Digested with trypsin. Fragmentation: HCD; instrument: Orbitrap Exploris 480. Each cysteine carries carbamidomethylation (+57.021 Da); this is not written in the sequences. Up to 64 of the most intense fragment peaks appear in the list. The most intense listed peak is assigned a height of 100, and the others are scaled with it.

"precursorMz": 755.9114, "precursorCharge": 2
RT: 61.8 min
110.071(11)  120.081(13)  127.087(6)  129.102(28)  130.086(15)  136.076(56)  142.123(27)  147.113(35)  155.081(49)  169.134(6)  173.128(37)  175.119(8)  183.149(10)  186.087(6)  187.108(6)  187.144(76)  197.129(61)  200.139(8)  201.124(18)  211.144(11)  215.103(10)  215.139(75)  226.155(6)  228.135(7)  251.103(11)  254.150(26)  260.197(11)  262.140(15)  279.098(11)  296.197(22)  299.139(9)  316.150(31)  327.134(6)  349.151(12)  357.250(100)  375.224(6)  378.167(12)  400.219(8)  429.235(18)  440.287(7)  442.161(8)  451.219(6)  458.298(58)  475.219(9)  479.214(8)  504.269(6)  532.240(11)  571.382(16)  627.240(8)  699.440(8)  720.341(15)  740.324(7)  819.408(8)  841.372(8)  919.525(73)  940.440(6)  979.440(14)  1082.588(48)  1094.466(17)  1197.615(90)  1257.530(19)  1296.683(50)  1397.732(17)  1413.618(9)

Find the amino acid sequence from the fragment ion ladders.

The 2+ precursor at m/z 755.9114 corresponds to a neutral mass of 1509.808 Da.

y series from the C-terminal end, starting value H2O + H+ (19.018):
y1 147.113: +128.095 = K
y2 260.197: +113.084 = L/I
y3 357.250: +97.053 = P
y4 458.298: +101.048 = T
y5 571.382: +113.084 = L/I
y6 699.440: +128.058 = Q
y8 919.525: +220.085 = maybe G + Y; order not shown
y9 1082.588: +163.063 = Y
y10 1197.615: +115.027 = D
y11 1296.683: +99.068 = V
y12 1397.732: +101.049 = T
Gap between the last y ion and the whole peptide (MH+): 113.08 = L/I

Reading from the N-terminal end, the b series starts at a proton (1.007):
b2 215.139: +214.132 = maybe L/I + T; order not shown
b4 429.235: +214.096 = maybe D + V; order not shown
b ion 940.440: +511.205 = an open gap

Putting the steps together: LTVDY<gap 220.085>QLTPLK. This is not a full sequence. Read L as L or I.

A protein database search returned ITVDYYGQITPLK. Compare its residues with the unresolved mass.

220.085 Da is YG, whose residues add up to 220.085.
The whole peptide comes to 1509.808 Da, against 1509.808 measured.

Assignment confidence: high, 99%
Interpreted peaks: y1 (147.11), y2 (260.20), y3 (357.25), y4 (458.30), y5 (571.38), y6 (699.44), y8 (919.53), y9 (1082.59), y10 (1197.62), y11 (1296.68), y12 (1397.73), b2 (215.14), b4 (429.24), b8 (940.44), y1-H2O (129.10), y1-NH3 (130.09), y4-H2O (440.29), b2-H2O (197.13), b3-H2O (296.20), a2 (187.14), int(TV-CO) (173.13), int(PL-CO) (183.15), int(GQ) (186.09), int(VD-CO) (187.11), int(TV) (201.12), int(PL) (211.14), int(VD) (215.10), int(DY-CO) (251.10), int(DY) (279.10), int(YY-CO) (299.14), int(TVD) (316.15), int(YY) (327.13), int(YGQ) (349.15), int(VDY) (378.17), int(GQIT) (400.22), int(DYY) (442.16), int(TVDY) (479.21), Imm-Y (136.08)